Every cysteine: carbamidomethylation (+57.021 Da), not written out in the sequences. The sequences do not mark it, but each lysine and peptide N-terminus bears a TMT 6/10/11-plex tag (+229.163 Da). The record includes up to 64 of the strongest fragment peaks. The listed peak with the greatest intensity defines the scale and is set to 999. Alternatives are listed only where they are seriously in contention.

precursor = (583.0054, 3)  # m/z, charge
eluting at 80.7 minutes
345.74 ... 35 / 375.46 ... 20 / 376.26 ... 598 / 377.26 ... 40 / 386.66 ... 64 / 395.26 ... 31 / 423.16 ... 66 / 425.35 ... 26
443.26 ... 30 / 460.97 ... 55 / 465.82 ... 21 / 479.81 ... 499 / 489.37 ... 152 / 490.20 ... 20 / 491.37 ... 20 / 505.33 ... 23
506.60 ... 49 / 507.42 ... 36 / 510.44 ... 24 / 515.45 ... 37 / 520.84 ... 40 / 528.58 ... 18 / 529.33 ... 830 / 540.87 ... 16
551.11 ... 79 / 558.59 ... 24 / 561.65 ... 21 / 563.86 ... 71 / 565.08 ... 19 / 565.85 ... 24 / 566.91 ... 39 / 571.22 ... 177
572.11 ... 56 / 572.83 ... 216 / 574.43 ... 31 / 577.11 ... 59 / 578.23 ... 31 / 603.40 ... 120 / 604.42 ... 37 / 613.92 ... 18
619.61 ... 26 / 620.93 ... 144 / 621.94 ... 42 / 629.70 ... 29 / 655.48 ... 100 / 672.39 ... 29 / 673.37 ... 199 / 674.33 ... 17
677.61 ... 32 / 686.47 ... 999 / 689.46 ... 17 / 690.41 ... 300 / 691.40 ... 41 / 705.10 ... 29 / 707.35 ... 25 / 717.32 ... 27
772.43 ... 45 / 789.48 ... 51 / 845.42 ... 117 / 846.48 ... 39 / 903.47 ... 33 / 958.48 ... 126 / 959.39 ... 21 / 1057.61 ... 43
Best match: QETEQLVSNLK (confidence 99%)
Mods: only the fixed ones
Elemental formula: C70[13C]8H133N17[15N]2O25
Theoretical neutral mass: 1745.9929 Da
Precursor error: +0.8 ppm
Cleavages seen: 7 of 10
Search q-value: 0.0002
Neutral mass: 1745.994 Da
Residues the ladder does not order: Q1-E4
Identified fragments: y1 (376.26), y2 (489.37), y3 (603.40), y4 (690.41), y5 (789.48), y5++ (395.26), b4 (717.32), b5 (845.42), b5++ (423.16), b6 (958.48), b6++ (479.81), b7 (1057.61), b7++ (529.33), b8++ (572.83), b10++ (686.47), y4-H2O (672.39), y4-NH3 (673.37), b9-H2O++ (620.93), b3-NH3 or y8-H2O++ (571.22), y1 isotope (377.26), y2 isotope (490.20), y3 isotope (604.42), y4-NH3 isotope (674.33), y4 isotope (691.40), b5 isotope (846.48), b6 isotope (959.39)

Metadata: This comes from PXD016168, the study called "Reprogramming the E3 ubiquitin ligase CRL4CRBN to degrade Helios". Species of origin: Homo sapiens. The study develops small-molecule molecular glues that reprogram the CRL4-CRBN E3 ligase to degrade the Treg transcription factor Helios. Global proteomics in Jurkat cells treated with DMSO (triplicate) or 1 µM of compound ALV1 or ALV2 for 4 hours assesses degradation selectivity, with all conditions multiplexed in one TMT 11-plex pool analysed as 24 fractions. Experimental condition: run type: fraction series; strain: Jurkat; material: cells; health: T-cell acute lymphoblastic leukemia cell line; time: 4 hours; tmt channels: vehicle (DMSO) x3, ALV1 1 µM, ALV2 1 µM; fraction: 4. Digestion enzyme: trypsin. The measurements used Orbitrap Fusion Lumos as the mass spectrometer and CID for fragmentation. The fragment scans are low resolution (about ±0.5 m/z).